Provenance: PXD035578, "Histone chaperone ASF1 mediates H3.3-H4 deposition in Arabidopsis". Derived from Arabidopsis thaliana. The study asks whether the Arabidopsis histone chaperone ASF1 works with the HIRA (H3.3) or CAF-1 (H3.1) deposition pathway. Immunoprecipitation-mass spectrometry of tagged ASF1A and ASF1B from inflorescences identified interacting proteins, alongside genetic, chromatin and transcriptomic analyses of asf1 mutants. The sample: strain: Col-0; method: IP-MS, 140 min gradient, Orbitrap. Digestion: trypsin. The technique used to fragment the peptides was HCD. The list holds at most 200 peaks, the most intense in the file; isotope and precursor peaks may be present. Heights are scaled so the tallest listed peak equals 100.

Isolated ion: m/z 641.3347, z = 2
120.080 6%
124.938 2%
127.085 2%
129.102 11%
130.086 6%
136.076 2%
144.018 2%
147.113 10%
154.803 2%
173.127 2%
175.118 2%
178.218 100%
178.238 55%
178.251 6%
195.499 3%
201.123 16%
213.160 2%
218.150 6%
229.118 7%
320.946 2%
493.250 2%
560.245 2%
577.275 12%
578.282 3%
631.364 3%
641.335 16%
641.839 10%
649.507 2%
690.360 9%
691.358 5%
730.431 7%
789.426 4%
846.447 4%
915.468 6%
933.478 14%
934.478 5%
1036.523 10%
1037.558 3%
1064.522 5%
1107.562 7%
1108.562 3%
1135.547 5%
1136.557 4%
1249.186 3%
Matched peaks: 147.11 -> y1 +K, 218.15 -> y2 +A, 493.25 -> y5 +GSM, 577.28 -> b5, 690.36 -> b6 +I, 789.43 -> b7 +V, 846.45 -> b8 +G, 933.48 -> b9 +S, 1064.52 -> b10 +M, 1135.55 -> b11 +A, 129.10 -> y1-H2O, 130.09 -> y1-NH3, 201.12 -> y2-NH3, 1107.56 -> y11-H2O, 560.25 -> b5-NH3, 915.47 -> b9-H2O, 1036.52 -> a10, 641.34 -> parent++, 120.08 -> imm F, 578.28 -> b5 isotope, 641.84 -> parent++ isotope, 691.36 -> b6 isotope, 934.48 -> b9 isotope, 1108.56 -> y11-H2O isotope, 1136.56 -> b11 isotope
Likeliest peptide: RSFADIVGSMAK
Confidence: confident, 99%
Could also be: none found
Modified residues: none; Molecular formula: C55H92N16O17S; Share of listed intensity explained: 47%; Bond coverage: 7 of 11; Order taken from the database: R1-D5